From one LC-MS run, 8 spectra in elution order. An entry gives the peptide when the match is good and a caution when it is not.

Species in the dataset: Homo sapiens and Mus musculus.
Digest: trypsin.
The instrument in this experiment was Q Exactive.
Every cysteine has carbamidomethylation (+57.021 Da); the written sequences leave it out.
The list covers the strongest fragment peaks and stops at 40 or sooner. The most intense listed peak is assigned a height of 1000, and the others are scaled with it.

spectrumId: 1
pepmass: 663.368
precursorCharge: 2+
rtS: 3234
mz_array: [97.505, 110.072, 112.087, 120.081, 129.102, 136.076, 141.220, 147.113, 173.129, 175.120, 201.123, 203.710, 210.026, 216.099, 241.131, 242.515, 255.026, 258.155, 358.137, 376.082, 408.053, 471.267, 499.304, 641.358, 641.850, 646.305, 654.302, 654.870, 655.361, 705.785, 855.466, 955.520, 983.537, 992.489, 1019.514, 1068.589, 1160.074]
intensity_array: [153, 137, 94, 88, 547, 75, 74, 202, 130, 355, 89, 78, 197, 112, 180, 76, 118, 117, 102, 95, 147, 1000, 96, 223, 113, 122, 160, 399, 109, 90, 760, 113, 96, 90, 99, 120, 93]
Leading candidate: TRLQLQDAGPAR
Probability: 90%
Next best: n/a
Fragment assignments: 112.087 is imm. R-NH3; 175.120 is y1; 241.131 is b2-NH3; 258.155 is b2; 471.267 is y5; 499.304 is b4; 855.466 is b7; 983.537 is b9; 1068.589 is y10

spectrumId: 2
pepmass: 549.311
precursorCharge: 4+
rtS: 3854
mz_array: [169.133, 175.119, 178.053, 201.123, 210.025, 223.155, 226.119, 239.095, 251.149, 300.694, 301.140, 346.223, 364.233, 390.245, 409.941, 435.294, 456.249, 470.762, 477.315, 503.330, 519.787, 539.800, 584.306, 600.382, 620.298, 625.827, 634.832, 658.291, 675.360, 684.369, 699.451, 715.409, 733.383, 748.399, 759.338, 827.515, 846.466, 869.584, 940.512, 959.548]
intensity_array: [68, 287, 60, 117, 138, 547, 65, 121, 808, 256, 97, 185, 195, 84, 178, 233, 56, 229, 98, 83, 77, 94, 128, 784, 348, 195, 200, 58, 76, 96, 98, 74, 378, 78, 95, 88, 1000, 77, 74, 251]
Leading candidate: ASRKENGPVVETVQVPLSKR
Probability: 90%
Next best: n/a
Fragment assignments: 175.119 is y1; 201.123 is int TV; 300.694 is y5++; 390.245 is y3; 503.330 is y4; 519.787 is b10++; 584.306 is b11++; 600.382 is y5; 625.827 is b12-H2O++; 634.832 is b12++; 675.360 is b13-H2O++; 684.369 is b13++; 699.451 is y6; 748.399 is b14++; 827.515 is y7
Another precursor seems to contribute: HLLIGVSSDR (2+), giving 251.149 is b2; 364.233 is b3; 477.315 is b4; 620.298 is y6; 733.383 is y7; 846.466 is y8; 959.548 is y9

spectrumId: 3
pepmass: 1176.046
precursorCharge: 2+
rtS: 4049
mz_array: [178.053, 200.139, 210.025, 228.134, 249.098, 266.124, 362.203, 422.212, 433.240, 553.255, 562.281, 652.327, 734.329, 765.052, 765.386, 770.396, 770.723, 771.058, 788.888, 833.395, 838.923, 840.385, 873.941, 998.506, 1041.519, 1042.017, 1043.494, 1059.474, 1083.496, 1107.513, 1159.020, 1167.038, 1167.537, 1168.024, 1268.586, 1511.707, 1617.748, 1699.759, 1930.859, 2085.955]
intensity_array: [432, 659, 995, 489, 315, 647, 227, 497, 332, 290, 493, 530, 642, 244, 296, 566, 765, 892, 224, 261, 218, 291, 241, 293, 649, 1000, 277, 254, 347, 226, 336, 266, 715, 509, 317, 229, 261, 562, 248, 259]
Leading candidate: HQGVMVGMGQKDSYVGDEAQSK
Probability: 99%
Next best: n/a
Fragment assignments: 249.098 is b2-NH3; 266.124 is b2; 362.203 is y3; 422.212 is b4; 433.240 is y4; 553.255 is b5; 562.281 is y5; 652.327 is b6; 734.329 is y7; 833.395 is y8; 840.385 is b8; 1043.494 is y20++; 1059.474 is b20++; 1083.496 is y10; 1107.513 is y21++; 1167.038 is prec-H2O++; 1167.537 is prec-NH3++; 1268.586 is b12; 1511.707 is y14; 1617.748 is b15; 1699.759 is y16; 2085.955 is y20

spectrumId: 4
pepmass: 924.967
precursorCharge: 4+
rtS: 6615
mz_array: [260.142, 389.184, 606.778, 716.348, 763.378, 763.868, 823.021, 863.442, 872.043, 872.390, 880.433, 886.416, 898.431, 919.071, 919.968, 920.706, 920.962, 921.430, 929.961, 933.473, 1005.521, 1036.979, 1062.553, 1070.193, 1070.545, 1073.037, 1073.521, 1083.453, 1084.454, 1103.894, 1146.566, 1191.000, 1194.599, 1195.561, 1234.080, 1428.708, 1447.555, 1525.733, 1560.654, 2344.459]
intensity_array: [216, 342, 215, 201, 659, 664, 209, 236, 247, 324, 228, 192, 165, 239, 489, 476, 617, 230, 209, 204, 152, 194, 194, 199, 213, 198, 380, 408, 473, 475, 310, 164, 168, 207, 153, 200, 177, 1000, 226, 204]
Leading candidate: MKETAENYLGHTAKNAVITVPAYFNDSQRQATK
Probability: 90%
Next best: n/a
Fragment assignments: 260.142 is b2; 389.184 is b3; 763.378 is y13++; 863.442 is y15++; 880.433 is b16++; 919.968 is y16++; 920.706 is prec-NH3++++; 920.962 is b17-H2O++; 921.430 is b17-NH3++; 929.961 is b17++; 933.473 is y8; 1146.566 is y31+++; 1194.599 is y10; 1428.708 is y12; 1525.733 is y13

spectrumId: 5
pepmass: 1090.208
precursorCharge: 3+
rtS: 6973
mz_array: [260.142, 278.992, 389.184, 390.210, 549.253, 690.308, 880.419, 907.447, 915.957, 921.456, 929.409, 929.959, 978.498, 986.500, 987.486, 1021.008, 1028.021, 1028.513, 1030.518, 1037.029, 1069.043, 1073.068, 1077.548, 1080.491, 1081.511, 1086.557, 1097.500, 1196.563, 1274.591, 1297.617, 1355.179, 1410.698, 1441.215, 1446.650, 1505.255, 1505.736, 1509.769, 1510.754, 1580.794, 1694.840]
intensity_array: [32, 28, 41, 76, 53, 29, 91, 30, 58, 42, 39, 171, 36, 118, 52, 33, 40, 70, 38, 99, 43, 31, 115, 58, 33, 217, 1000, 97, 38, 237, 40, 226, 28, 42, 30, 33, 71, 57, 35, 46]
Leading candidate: MKETAENYLGHTAKNAVITVPAYFNDSQR
Probability: 99%
Next best: n/a
Fragment assignments: 260.142 is b2; 389.184 is b3; 390.210 is y3; 549.253 is y9++; 690.308 is b6; 880.419 is b16++; 921.456 is b17-NH3++; 929.409 is y7; 929.959 is b17++; 986.500 is b18++; 1028.021 is b19-H2O++; 1028.513 is b19-NH3++; 1037.029 is b19++; 1077.548 is b20-H2O++; 1080.491 is b9; 1086.557 is b20++; 1097.500 is y9; 1196.563 is y10; 1274.591 is b11; 1297.617 is y11; 1410.698 is y12; 1446.650 is b13; 1505.255 is y27++; 1509.769 is y13; 1580.794 is y14; 1694.840 is y15

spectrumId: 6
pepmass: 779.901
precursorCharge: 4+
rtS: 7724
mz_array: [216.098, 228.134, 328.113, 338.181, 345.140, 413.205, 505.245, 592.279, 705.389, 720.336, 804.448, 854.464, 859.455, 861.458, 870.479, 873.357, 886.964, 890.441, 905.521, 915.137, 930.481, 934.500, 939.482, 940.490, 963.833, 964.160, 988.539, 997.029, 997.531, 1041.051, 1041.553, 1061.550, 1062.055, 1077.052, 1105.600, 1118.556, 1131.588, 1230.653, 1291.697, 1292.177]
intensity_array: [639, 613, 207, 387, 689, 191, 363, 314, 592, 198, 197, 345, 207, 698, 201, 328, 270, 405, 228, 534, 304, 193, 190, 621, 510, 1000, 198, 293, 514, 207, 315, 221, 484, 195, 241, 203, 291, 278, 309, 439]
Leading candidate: VQFCPFEKNVESTRTFLQTVSSEKVR
Probability: 90%
Next best: n/a
Fragment assignments: 228.134 is b2; 705.389 is y6; 804.448 is y7; 861.458 is y22+++; 905.521 is y8; 934.500 is y16++; 963.833 is y24+++; 964.160 is y24+++ M+1; 1041.051 is y18++; 1041.553 is y18++ M+1; 1291.697 is y22++

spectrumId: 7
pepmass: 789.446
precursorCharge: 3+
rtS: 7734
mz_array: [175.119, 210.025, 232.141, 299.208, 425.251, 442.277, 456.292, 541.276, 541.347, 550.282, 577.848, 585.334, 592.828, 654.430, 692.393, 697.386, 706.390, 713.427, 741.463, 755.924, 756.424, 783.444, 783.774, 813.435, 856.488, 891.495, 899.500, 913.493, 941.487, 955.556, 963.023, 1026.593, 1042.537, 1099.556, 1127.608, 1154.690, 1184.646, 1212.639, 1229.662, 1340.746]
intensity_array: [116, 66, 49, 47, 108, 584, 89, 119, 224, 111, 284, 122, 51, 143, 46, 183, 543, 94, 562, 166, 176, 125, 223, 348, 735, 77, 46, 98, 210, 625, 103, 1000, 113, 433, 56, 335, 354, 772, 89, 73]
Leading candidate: ISVREPMQTGIKAVDSLVPIGR
Probability: 99%
Next best: n/a
Fragment assignments: 175.119 is y1; 232.141 is y2; 299.208 is int GIK; 425.251 is y4-NH3; 442.277 is y4; 456.292 is b4; 541.276 is b10-H2O++; 541.347 is y5; 550.282 is b10++; 577.848 is y11++; 585.334 is b5; 654.430 is y6; 697.386 is b13-H2O++; 706.390 is b13++; 713.427 is y14++; 741.463 is y7; 755.924 is b14++; 756.424 is b14++ M+1; 783.444 is prec-H2O+++; 783.774 is prec-NH3+++; 813.435 is b7; 856.488 is y8; 891.495 is y17++; 913.493 is b17++; 941.487 is b8; 955.556 is y9; 963.023 is b18++; 1026.593 is y10; 1042.537 is b9; 1099.556 is b10; 1154.690 is y11; 1184.646 is a11; 1212.639 is b11; 1340.746 is b12

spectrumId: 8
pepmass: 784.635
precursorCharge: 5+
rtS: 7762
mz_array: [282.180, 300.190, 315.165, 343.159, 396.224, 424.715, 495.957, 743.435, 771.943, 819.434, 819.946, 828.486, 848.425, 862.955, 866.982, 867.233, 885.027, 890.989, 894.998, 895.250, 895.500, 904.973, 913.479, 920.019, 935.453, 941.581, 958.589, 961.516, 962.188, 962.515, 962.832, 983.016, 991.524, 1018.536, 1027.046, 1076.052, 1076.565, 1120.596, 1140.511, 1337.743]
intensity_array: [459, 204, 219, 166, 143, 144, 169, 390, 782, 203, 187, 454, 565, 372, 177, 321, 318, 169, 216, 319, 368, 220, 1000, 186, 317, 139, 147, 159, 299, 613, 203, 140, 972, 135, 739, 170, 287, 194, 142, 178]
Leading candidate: GGEVLDSSHDDIKLEKSNILLLGPTGSGKTLLAQTLAK
Probability: 60%
Next best: none of these (40%)
Fragment assignments: 315.165 is a4; 343.159 is b4; 495.957 is y15+++; 743.435 is y15++; 771.943 is y16++; 828.486 is y17++; 885.027 is y18++; 958.589 is y9; 1076.052 is b20++; 1120.596 is b33+++